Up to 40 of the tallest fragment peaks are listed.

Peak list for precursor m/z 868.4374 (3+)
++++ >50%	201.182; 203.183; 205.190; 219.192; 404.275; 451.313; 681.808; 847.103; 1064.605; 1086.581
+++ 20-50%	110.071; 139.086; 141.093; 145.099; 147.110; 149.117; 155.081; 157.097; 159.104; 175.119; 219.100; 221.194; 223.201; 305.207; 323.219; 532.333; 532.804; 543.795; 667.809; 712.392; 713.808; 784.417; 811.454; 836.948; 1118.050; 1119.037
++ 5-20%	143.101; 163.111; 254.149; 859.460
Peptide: [iTRAQ8plex]-VQHDM[Oxidation]C[Carbamidomethyl]QGQLPGVVC[Carbamidomethyl]TK[iTRAQ8plex] and a sodium ion in place of a proton (+21.982 Da), position not fixed by the fragments (weak, 40%) / other (weak, 60%)
Measured neutral mass: 2602.290 Da
Identified fragments: 110.07 = Imm-H | 254.15 = internal PGV | 305.21 = cleaved tag | 404.28 = b1 | 451.31 = y1 | 532.33 = b2 | 532.80 = y7^2 | 712.39 = y3 | 713.81 = b9^2 | 811.45 = y4 | 1064.61 = y7

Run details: Taxon: Penaeus vannamei. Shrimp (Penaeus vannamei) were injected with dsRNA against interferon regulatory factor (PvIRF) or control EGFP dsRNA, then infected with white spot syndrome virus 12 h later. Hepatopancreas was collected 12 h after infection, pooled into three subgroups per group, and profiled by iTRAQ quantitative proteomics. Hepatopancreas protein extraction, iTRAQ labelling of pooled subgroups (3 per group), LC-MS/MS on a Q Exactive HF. Sample conditions: material: hepatopancreas; treatment: white spot syndrome virus infection; time: 12 h post infection. The peptides come from proteins digested with trypsin. MS used: Q Exactive HF.